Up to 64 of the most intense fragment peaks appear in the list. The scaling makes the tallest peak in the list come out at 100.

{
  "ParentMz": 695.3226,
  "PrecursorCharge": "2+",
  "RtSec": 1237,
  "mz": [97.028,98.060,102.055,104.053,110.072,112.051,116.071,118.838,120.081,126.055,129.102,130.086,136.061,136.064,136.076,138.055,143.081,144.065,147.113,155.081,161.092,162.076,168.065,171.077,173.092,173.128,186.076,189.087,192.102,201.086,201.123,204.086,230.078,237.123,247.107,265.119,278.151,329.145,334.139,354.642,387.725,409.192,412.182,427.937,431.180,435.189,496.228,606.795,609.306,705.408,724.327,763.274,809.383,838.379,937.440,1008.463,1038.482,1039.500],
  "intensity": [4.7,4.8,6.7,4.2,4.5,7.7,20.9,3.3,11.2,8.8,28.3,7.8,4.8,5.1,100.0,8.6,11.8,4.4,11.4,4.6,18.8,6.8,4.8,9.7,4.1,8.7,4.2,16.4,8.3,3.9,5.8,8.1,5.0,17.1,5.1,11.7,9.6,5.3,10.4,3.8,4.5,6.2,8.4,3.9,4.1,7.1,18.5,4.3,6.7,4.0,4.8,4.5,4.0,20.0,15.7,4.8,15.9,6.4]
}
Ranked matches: {"STYTVNDLSMMK": "confident"}
Calculated mass: 1388.6316 Da | Bonds covered: 10 of 11 | From protein: Carnosine N-methyltransferase (CARNMT1, Q8N4J0) | Position in protein: 384-395 | Residues whose order the peaks leave open: S1-T2
Fragment ions: 147.11 = y1 +K, 278.15 = y2 +M, 409.19 = y3 +M, 496.23 = y4 +S, 609.31 = y5 +L, 724.33 = y6 +D, 838.38 = y7 +N, 937.44 = y8 +V, 1038.48 = y9 +T, 189.09 = b2 +ST, 129.10 = y1-H2O, 130.09 = y1-NH3, 171.08 = b2-H2O, 334.14 = b3-H2O, 435.19 = b4-H2O, 161.09 = a2, 173.13 = internal-TV-CO, 201.12 = internal-TV, 230.08 = internal-ND, 237.12 = internal-TY-CO, 247.11 = internal-TY-H2O, 265.12 = internal-TY, 329.15 = internal-VND, 104.05 = immonium M, 136.08 = immonium Y

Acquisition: The material is from Homo sapiens. Experimental condition: material: kidney tumour tissue; clinical group: renal cell carcinoma; extract: HLA class I immunopeptides (W6/32 immunoprecipitation); fraction: 3. Undigested sample; no protease applied. Measured on Q Exactive HF.